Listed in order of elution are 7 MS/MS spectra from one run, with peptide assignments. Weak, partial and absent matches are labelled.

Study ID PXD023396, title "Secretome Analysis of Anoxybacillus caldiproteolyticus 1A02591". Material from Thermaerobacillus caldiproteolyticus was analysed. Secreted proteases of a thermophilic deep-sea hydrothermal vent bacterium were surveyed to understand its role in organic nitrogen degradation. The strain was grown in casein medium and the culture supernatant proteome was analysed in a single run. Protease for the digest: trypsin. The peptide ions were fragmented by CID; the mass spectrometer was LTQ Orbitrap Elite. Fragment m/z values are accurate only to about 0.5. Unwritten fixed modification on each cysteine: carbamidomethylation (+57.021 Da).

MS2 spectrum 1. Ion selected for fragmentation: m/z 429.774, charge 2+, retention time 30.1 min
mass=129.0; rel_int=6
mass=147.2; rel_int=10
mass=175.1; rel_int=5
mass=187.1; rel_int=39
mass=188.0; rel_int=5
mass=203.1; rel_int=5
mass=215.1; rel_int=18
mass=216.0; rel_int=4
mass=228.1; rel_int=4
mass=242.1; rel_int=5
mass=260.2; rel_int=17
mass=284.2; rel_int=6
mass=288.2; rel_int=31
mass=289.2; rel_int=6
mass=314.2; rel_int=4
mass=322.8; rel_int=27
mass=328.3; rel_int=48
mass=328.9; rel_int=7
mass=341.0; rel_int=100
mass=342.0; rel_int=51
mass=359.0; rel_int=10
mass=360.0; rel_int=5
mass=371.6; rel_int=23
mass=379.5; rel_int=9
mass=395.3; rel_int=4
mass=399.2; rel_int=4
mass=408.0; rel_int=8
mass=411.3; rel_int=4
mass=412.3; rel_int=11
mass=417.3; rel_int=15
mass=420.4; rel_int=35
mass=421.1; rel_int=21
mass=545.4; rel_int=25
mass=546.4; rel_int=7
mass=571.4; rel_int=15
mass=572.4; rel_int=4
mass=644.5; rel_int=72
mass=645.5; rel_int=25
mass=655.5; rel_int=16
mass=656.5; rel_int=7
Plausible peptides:
#1 TIVKELR (confidence 95%)
Matched intensity: 47%; Bond coverage: 6 of 6; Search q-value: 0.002; Protein match: Putative phosphoesterase HNR31_001748 (HNR31_001748, A0A7V9Z6H1); Order not shown by the fragments: none
Peak assignments: 175.1 is y1, 187.1 is a2, 215.1 is b2, 288.2 is y2, 314.2 is b3, 322.8 is y5 2+, 379.5 is y6 2+, 399.2 is y3-H2O, 417.3 is y3, 420.4 is prec-H2O 2+, 545.4 is y4, 546.4 is y4 13C, 571.4 is b5, 572.4 is b5 13C, 644.5 is y5, 645.5 is y5 13C

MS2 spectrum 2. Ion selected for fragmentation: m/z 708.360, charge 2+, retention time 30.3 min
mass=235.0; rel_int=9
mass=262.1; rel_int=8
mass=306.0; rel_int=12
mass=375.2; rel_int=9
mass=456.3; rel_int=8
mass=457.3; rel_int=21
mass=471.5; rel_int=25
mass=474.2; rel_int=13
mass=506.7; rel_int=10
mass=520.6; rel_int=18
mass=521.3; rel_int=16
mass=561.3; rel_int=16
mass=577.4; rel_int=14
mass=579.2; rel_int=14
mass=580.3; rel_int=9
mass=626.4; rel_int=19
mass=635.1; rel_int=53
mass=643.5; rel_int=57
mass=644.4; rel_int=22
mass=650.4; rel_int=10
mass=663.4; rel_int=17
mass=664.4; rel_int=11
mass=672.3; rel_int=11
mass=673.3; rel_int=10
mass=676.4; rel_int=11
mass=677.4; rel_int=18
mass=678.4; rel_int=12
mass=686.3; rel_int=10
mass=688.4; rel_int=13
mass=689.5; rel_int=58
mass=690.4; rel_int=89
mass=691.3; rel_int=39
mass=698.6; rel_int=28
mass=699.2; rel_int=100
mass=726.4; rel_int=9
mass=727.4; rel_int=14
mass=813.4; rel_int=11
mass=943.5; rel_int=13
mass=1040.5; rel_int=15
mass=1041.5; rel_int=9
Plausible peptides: none found

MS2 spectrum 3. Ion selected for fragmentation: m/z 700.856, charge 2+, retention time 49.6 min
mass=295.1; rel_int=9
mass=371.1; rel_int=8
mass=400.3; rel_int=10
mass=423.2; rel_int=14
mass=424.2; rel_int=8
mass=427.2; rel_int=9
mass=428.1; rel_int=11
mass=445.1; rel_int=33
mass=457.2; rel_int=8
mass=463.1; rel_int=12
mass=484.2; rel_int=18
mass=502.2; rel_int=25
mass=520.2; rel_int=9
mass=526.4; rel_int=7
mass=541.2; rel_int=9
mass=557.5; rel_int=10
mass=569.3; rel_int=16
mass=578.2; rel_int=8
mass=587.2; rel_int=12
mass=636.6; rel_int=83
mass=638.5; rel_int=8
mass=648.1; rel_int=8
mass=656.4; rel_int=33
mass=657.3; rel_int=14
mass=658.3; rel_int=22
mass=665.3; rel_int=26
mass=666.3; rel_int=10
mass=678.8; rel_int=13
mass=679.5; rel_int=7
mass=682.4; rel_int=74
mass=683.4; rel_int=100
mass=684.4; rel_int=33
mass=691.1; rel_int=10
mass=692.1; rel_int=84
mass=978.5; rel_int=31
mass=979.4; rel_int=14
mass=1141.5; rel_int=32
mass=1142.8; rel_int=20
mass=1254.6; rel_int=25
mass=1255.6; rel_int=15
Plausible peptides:
#1 EYREETGIYLK (confidence 65%)
Peak assignments: 423.2 is y3, 578.2 is b4, 636.6 is y10 2+, 679.5 is a5, 692.1 is prec-H2O 2+, 978.5 is b8, 979.4 is b8 13C, 1141.5 is b9, 1254.6 is b10, 1255.6 is b10 13C

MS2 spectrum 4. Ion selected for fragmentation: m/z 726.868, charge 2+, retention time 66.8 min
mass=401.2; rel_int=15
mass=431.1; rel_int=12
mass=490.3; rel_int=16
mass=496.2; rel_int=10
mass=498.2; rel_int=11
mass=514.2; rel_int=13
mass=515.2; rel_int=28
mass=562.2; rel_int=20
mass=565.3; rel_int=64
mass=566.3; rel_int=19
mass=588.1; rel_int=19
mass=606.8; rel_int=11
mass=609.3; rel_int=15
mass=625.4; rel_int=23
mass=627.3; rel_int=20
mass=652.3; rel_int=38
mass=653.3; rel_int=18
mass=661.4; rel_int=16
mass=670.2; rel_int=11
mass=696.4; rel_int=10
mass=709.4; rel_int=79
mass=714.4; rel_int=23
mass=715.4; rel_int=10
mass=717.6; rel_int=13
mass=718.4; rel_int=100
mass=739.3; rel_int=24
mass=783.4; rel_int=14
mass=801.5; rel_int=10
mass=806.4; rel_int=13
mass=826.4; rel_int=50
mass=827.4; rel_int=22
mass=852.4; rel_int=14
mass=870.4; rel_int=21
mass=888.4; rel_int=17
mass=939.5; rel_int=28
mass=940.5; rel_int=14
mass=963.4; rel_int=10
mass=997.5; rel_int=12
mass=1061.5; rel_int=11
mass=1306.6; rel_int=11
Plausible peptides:
#1 GTLEIISSSPSQHP (confidence 90%)
Matched intensity: 51%; Bond coverage: 6 of 13; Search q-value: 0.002; Protein match: Mannose-6-phosphate isomerase (HNR31_001148, A0A7V9Z5M8); Order not shown by the fragments: G1-E4, P10-P14
Peak assignments: 401.2 is b4, 496.2 is b5-H2O, 514.2 is b5, 565.3 is y5, 566.3 is y5 13C, 609.3 is b6-H2O, 627.3 is b6, 652.3 is y6, 653.3 is y6 13C, 696.4 is b7-H2O, 714.4 is b7, 715.4 is b7 13C, 739.3 is y7, 783.4 is b8-H2O, 801.5 is b8, 826.4 is y8, 827.4 is y8 13C, 870.4 is b9-H2O, 888.4 is b9, 939.5 is y9, 940.5 is y9 13C

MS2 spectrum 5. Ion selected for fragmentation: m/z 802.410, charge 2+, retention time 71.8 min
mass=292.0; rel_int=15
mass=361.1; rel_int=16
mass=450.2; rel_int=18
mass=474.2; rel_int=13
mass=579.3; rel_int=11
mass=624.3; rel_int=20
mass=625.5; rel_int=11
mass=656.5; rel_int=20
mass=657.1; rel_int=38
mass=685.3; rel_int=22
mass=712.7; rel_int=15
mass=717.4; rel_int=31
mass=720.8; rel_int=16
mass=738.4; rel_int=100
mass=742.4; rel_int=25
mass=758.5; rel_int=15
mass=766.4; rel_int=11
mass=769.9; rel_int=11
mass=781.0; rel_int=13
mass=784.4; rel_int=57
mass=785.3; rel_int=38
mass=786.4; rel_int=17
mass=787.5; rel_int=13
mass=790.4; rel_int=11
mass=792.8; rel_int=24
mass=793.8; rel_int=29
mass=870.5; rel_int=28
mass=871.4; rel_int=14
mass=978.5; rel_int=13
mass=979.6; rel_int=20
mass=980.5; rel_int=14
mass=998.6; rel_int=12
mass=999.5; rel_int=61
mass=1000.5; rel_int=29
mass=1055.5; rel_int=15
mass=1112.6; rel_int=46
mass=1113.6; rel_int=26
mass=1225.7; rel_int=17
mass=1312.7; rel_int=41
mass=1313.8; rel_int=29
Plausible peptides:
#1 YQSIIEQYEFRK (confidence 99%)
Matched intensity: 47%; Bond coverage: 8 of 11; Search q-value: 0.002; Protein match: Probable butyrate kinase (buk, A0A7V9Z3I8); Order not shown by the fragments: Y1-Q2, F10-K12
Peak assignments: 292.0 is b2, 361.1 is b3-H2O, 450.2 is y3, 474.2 is b4-H2O, 579.3 is y4, 657.1 is y10 2+, 717.4 is b6-NH3, 742.4 is y5, 870.5 is y6, 871.4 is y6 13C, 999.5 is y7, 1000.5 is y7 13C, 1112.6 is y8, 1113.6 is y8 13C, 1225.7 is y9, 1312.7 is y10, 1313.8 is y10 13C

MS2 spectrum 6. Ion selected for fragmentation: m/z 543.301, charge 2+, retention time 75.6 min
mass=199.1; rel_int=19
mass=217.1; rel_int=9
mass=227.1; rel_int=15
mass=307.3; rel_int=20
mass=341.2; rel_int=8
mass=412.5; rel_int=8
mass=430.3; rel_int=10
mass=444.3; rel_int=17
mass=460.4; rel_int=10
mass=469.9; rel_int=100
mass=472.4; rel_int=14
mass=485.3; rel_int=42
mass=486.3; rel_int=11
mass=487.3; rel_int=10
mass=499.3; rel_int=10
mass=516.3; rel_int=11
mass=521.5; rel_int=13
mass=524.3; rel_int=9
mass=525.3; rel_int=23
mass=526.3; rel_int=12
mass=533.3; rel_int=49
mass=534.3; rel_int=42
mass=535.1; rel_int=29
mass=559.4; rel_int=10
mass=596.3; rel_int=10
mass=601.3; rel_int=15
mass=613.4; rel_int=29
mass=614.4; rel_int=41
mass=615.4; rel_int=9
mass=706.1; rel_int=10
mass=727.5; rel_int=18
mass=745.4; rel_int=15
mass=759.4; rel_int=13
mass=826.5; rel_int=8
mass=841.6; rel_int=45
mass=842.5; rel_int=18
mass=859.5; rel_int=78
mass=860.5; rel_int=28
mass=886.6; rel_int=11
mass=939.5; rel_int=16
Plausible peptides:
#1 FPNLEPQIK (confidence 98%)
Matched intensity: 45%; Bond coverage: 7 of 8; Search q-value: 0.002; Order not shown by the fragments: P6-Q7
Peak assignments: 227.1 is b2-H2O, 341.2 is b3-H2O, 444.3 is a4, 469.9 is y8 2+, 472.4 is b4, 485.3 is y4, 486.3 is y4 13C, 596.3 is y5-H2O, 601.3 is b5, 614.4 is y5, 615.4 is y5 13C, 727.5 is y6, 826.5 is b7, 841.6 is y7, 842.5 is y7 13C, 939.5 is b8

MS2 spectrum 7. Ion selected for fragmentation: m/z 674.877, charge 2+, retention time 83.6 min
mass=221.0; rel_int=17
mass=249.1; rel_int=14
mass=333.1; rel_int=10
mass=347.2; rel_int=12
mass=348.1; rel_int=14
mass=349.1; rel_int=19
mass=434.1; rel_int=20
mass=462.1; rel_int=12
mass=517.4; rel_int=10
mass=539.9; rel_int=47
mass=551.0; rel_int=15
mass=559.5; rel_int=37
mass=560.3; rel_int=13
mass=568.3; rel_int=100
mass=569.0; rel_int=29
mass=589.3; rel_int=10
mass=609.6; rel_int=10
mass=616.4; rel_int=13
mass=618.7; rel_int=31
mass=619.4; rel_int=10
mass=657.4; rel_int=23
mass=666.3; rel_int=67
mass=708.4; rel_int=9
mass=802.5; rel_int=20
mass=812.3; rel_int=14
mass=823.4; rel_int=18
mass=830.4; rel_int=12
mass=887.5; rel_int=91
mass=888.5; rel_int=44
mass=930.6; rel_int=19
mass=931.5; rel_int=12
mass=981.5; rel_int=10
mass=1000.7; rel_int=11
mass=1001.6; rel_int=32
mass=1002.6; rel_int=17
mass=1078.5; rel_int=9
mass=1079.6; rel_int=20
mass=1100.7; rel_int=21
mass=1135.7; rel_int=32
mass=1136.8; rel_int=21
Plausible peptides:
#1 YANIGDVVVATVK (confidence 95%)
Matched intensity: 33%; Bond coverage: 6 of 12; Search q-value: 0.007; Protein match: Large ribosomal subunit protein uL14 (rplN, A0A7V9Z9W2); Order not shown by the fragments: Y1-N3, D6-V7, V9-A10, T11-K13
Peak assignments: 347.2 is y3, 349.1 is b3, 434.1 is a4, 462.1 is b4, 517.4 is y5, 616.4 is y6, 666.3 is prec-H2O 2+, 830.4 is y8, 887.5 is y9, 888.5 is y9 13C, 1000.7 is y10